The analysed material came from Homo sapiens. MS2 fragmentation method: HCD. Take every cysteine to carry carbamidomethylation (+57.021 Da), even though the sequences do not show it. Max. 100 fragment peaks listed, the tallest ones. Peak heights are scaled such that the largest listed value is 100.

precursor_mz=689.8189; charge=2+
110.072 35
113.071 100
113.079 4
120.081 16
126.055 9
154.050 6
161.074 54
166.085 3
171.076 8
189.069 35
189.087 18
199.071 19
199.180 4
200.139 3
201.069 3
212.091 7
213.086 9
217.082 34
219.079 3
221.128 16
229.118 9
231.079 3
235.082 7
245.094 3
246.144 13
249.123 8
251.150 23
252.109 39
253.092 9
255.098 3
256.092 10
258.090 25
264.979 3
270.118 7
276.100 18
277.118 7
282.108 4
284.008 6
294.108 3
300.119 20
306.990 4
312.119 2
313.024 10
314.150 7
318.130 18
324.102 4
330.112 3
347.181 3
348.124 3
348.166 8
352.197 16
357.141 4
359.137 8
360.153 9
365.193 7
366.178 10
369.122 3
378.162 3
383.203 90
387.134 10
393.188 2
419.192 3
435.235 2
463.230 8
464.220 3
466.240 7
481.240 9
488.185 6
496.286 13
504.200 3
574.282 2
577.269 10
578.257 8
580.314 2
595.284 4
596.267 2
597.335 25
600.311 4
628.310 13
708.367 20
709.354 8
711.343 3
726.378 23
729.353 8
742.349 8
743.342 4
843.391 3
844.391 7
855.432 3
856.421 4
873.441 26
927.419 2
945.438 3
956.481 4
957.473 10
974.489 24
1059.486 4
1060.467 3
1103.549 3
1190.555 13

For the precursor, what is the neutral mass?
In daltons, 1377.623, from (m/z − 1.00728) × 2.

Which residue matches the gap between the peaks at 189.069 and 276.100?
A residue mass of 87.032, that of serine (S), matches the observed gap of 87.031.

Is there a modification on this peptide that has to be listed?
No.

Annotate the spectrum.
y2 246.144
y3 383.203
y4 496.286
y5 597.335
y6 726.378
y7 873.441
y8 974.489
y10 1190.555
b2 189.069
b3 276.100
y2-NH3 229.118
y3-H2O 365.193
y3-NH3 366.178
y5-NH3 580.314
y6-H2O 708.367
y6-NH3 709.354
y7-H2O 855.432
y7-NH3 856.421
y8-H2O 956.481
y8-NH3 957.473
b3-H2O 258.090
b4-H2O 387.134
b5-H2O 488.185
a2 161.074
internal SE-CO 189.087
internal SE-H2O 199.071
internal MS-H2O 201.069
internal SE 217.082
internal MS 219.079
internal TF-CO 221.128
internal TF 249.123
internal LH 251.150
internal HN 252.109
internal FE 277.118
internal SET-H2O 300.119
internal SET 318.130
internal MSE-H2O 330.112
internal MSE 348.124
internal TLH 352.197
internal TLHN 466.240
internal ETLH 481.240
H immonium 110.072
F immonium 120.081

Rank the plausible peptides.
GMSETFETLHNL - confident, 99%

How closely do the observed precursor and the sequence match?
Computed m/z 689.8190, giving -0.2 ppm error.